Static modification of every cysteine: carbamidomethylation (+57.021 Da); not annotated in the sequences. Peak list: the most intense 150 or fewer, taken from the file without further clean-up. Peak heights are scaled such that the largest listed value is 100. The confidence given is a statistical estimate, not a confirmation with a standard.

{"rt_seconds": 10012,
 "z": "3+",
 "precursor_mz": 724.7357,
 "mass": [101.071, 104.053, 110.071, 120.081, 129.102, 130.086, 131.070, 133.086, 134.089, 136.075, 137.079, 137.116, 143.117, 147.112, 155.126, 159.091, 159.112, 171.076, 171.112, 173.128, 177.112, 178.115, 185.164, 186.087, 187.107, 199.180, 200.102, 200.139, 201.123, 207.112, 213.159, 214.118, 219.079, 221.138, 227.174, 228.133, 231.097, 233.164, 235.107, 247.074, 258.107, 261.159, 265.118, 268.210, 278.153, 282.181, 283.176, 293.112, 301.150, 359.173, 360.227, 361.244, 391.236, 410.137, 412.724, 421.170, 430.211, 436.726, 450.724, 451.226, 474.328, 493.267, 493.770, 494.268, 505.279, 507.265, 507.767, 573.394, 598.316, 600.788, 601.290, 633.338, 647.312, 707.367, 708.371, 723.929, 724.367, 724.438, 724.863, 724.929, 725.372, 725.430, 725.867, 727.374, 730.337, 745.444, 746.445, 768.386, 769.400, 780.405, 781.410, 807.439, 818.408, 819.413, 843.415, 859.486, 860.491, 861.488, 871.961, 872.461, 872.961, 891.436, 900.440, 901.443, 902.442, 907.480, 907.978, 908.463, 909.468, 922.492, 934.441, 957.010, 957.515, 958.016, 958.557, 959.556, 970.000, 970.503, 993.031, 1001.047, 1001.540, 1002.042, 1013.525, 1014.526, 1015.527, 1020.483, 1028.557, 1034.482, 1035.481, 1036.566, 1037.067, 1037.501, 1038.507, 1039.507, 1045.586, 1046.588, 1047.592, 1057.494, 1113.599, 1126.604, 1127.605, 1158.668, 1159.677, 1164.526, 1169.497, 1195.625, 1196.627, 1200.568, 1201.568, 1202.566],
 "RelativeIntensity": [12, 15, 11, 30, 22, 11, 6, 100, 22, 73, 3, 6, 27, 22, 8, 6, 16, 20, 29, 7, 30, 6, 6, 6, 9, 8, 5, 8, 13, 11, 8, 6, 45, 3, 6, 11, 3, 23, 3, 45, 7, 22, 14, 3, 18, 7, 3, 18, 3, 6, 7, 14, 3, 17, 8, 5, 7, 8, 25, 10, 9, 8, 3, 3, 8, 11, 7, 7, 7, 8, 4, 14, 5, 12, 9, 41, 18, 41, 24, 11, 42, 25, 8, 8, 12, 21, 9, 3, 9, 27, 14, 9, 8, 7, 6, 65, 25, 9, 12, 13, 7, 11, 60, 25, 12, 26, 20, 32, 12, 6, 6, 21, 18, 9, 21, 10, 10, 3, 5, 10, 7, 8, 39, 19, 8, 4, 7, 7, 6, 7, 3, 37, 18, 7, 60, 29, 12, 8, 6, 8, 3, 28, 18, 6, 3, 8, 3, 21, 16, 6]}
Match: VAGMAKPNMIISVNGDVITIK picked at isotope +1 [90%]
Modifications: none
Theoretical neutral mass: 2170.1854 Da
Bonds covered: 16 of 20
From protein: Fatty acid-binding protein, adipocyte (FABP4, P15090)
Residues: 33-53
Protein's organism: Homo sapiens
Precursor neutral mass: 2171.185 Da (M+1 peak)
Stretches of unproven order: K6-N8, G15-D16, T19-I20
Explained peaks: 104.053 (immonium M) | 129.102 (y1-H2O) | 130.086 (y1-NH3) | 143.117 (a2) | 147.112 (y1) | 171.112 (b2) | 200.139 (a3) | 228.133 (b3) | 301.150 (internal-SVN) | 359.173 (b4) | 361.244 (y3) | 430.211 (b5) | 450.724 (b9^2+) | 451.226 (b9^2+ isotope) | 474.328 (y4) | 507.265 (b10^2+) | 507.767 (b10^2+ isotope) | 573.394 (y5) | 598.316 (b12-H2O^2+) | 745.444 (y7) | 746.445 (y7 isotope) | 769.400 (b8) | 859.486 (y8) | 860.491 (y8 isotope) | 861.488 (y8 2nd isotope) | 900.440 (b9) | 901.443 (b9 isotope) | 902.442 (b9 2nd isotope) | 958.557 (y9) | 959.556 (y9 isotope) | 1001.047 (y19^2+) | 1001.540 (y19^2+ isotope) | 1002.042 (y19^2+ 2nd isotope) | 1013.525 (b10) | 1014.526 (b10 isotope) | 1015.527 (b10 2nd isotope) | 1028.557 (y10-NH3) | 1036.566 (y20^2+) | 1037.067 (y20^2+ isotope) | 1045.586 (y10) | 1046.588 (y10 isotope) | 1047.592 (y10 2nd isotope) | 1126.604 (b11) | 1127.605 (b11 isotope) | 1158.668 (y11) | 1159.677 (y11 isotope) | 1195.625 (b12-H2O) | 1196.627 (b12-H2O isotope)

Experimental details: Derived from Homo sapiens. Recorded for this sample: material: cells; strain: 143B.TK- and its rho0 derivative (mixed); method: SILAC labelling, Q Exactive; silac mix: rho0 cells versus parental 143B.TK- cells; fraction: pH 11. Proteolysis was carried out with trypsin. The spectra were recorded with HCD fragmentation.